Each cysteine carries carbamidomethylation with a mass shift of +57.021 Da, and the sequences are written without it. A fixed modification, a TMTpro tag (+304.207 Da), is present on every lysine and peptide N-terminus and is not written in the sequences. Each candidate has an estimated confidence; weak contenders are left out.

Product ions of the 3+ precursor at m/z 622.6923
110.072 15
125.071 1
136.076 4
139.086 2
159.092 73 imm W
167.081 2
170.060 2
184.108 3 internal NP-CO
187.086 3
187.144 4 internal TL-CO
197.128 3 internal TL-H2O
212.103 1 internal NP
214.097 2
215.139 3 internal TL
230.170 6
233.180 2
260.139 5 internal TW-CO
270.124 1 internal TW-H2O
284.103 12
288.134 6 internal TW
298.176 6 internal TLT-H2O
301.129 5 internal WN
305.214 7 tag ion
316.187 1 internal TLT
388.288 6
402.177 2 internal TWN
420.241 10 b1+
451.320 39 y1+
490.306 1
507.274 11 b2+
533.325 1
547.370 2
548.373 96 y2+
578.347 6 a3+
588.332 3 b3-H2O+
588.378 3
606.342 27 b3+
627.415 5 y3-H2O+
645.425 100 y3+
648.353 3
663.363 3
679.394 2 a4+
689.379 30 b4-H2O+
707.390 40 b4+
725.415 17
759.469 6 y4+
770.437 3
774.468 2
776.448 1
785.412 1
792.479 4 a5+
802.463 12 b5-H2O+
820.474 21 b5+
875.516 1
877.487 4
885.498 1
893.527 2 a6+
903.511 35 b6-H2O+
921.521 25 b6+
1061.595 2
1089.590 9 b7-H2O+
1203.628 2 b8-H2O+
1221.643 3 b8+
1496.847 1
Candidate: DSVTLTWNPPK, probability 99%
Mods: only the fixed ones
Formula: C73[13C]14H138N16[15N]4O24
Theoretical neutral mass: 1865.0544 Da
Error: +0.4 ppm
Intensity explained: 85%
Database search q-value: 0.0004
Protein: Titin (TTN, A0A9F5I8Y1)
Protein positions: 16026-16036
Species: Python bivittatus
Measured neutral mass: 1865.055 Da

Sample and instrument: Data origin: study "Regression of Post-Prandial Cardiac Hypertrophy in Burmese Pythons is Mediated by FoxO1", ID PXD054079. Biological source: Python bivittatus. Recorded for this sample: material: heart ventricle tissue; mixed: pooled feeding timepoints (TMT multiplex). Proteins were subjected to digestion with trypsin. Mass spectrometer: Q Exactive HF-X. Charge deconvolution was applied to those fragments whose charge was readable.